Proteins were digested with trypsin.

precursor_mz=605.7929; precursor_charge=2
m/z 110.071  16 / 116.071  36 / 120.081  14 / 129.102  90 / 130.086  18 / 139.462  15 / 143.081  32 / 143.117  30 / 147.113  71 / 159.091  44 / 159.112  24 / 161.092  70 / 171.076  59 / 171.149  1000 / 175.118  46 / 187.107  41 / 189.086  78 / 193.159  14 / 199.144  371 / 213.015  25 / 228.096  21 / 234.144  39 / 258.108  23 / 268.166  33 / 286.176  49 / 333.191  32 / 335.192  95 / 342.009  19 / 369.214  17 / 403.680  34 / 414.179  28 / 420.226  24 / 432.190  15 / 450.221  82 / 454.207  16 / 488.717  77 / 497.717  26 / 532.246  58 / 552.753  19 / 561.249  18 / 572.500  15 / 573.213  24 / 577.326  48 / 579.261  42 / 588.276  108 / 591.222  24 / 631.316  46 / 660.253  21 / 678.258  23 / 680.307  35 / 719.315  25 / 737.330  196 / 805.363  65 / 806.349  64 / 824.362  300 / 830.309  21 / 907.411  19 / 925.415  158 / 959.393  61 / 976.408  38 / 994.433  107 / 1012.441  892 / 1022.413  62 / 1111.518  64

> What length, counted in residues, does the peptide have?
Its length is 12 residues.

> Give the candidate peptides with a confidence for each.
VVSTSGTEDTSK [confident, 99%]

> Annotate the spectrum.
171.149 (a2), 1012.441 (y10), 199.144 (b2), 824.362 (y8), 737.330 (y7), 925.415 (y9), 994.433 (y10-H2O), 335.192 (y3), 129.102 (y1-H2O), 450.221 (y4), 189.086 (int. ST), 147.113 (y1), 161.092 (int. ST-CO), 1111.518 (y11), 806.349 (y8-H2O), 171.076 (int. ST-H2O), 286.176 (b3), 579.261 (y5), 187.107 (int. VS), 234.144 (y2), 680.307 (y6), 403.680 (y8-H2O++), 268.166 (b3-H2O), 497.717 (y10-H2O++), 719.315 (y7-H2O), 159.112 (int. VS-CO), 130.086 (y1-NH3), 561.249 (y5-H2O), 369.214 (b4-H2O), 454.207 (y9-H2O++)